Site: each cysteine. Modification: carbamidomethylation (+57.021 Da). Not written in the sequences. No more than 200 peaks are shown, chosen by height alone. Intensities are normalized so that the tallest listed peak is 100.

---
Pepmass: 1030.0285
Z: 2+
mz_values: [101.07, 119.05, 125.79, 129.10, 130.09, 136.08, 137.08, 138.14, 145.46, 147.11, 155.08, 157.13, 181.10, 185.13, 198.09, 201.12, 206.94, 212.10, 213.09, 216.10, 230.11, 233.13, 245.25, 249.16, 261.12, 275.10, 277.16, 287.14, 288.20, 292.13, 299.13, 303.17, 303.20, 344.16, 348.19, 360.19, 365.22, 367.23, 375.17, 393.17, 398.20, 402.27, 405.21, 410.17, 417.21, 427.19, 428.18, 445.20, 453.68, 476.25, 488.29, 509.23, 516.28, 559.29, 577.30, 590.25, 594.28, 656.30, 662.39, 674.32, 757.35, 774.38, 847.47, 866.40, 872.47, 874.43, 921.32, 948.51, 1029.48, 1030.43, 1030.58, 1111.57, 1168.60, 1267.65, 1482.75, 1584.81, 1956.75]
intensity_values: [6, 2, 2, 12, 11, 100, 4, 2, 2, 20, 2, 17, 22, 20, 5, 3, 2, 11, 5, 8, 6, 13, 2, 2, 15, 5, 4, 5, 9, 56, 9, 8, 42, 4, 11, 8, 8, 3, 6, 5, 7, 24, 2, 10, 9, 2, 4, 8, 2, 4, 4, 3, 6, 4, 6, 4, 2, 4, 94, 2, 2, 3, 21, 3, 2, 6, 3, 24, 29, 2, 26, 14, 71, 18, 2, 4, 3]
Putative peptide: ALYQTNTVGYTGQPYVGVK (confidence 99%)
Chemical formula: C94H143N23O29
Monoisotopic mass: 2058.0422 Da
Precursor error: +0.1 ppm
Share of listed intensity explained: 78%
Backbone bonds with an ion: 13 of 18
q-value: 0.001
Observed mass: 2058.042 Da
Order not shown by the fragments: A1-L2, N6-T7, G12-Q13, P14-Y15, G17-V18
Annotation: 147.11 y1, 303.20 y3, 402.27 y4, 662.39 y6, 847.47 y8, 948.51 y9, 1111.57 y10, 1168.60 y11, 1267.65 y12, 1482.75 y14, 185.13 b2, 348.19 b3, 476.25 b4, 577.30 b5, 129.10 y1-H2O, 130.09 y1-NH3, 559.29 b5-H2O, 674.32 b6-NH3, 774.38 b7-H2O, 874.43 b8-NH3, 157.13 a2, 198.09 internal TN-H2O, 201.12 internal TV, 212.10 internal QT-H2O, 216.10 internal TN, 230.11 internal QT, 233.13 internal PY-CO, 249.16 internal LY-CO, 261.12 internal PY, 277.16 internal LY, 287.14 internal TGQ, 292.13 internal YQ, 344.16 internal QTN, 360.19 internal PYV, 375.17 internal YQT-H2O, 393.17 internal YQT, 405.21 internal LYQ, 417.21 internal PYVG, 445.20 internal QTNT, 516.28 internal PYVGV, 101.07 imm Q, 136.08 imm Y, 137.08 imm Y M+1

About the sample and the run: Proteins were digested with trypsin. Acquired on Q Exactive. Fragment m/z values are singly charged equivalents where a charge could be assigned, and as recorded otherwise.